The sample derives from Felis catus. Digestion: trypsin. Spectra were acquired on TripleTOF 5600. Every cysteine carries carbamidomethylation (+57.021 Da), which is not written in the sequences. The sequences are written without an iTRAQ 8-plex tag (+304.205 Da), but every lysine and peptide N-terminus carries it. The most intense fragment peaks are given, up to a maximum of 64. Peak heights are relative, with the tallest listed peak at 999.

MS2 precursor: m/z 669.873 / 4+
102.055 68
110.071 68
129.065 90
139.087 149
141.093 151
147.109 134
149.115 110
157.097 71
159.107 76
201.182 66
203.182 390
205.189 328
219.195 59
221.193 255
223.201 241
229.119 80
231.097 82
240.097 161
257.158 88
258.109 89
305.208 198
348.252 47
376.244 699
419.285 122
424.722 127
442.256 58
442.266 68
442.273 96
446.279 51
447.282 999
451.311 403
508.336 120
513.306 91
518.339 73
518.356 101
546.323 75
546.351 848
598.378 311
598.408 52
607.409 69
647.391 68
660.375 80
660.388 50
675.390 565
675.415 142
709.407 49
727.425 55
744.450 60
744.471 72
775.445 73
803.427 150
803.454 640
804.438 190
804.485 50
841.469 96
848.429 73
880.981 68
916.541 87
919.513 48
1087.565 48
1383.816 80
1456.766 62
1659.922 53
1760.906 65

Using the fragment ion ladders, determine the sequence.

The neutral mass of the precursor (m/z 669.873, 4+) is 2675.463 Da.

y series (read from the C-terminus; start 19.018, water plus a proton):
y1 451.311: +432.293 = K(+304.21)
y2 598.378: +147.067 = F
y3 727.425: +129.047 = E
y4 841.469: +114.044 = N
y ion 1659.922: +818.453 = an unresolved gap
From the last y ion to the intact peptide (MH+): 1016.55 = an unresolved gap

b series, N-terminal residue first, counted from a proton (1.007):
b1 376.244: +375.237 = A with the terminal +304.21
b2 447.282: +71.038 = A
b3 546.351: +99.069 = V
b4 675.390: +129.039 = E
b5 803.454: +128.064 = Q
b6 916.541: +113.087 = L/I

The complement of y 1659.922 lies 101.01 from b 916.541: T

Reading, N- to C-terminus: AAVEQLT[818.453 Da]NEFK (unresolved stretches are given as masses). Any L could be I.

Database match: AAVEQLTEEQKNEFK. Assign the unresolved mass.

818.453 Da is EEQK[iTRAQ8plex], whose residues add up to 818.444.
Calculated mass 2675.490 Da; observed 2675.463 Da.

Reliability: high
Fragment ions: 102.06 -> immonium E | 231.10 -> int. TE | 305.21 -> intact tag | 348.25 -> a1 | 376.24 -> b1 | 419.29 -> a2 | 447.28 -> b2 | 451.31 -> y1 | 518.36 -> a3 | 546.35 -> b3 | 598.38 -> y2 | 675.39 -> b4 | 709.41 -> y3-H2O | 727.43 -> y3 | 803.45 -> b5 | 841.47 -> y4 | 880.98 -> y9^2+ | 916.54 -> b6 | 1383.82 -> y6-H2O | 1659.92 -> y8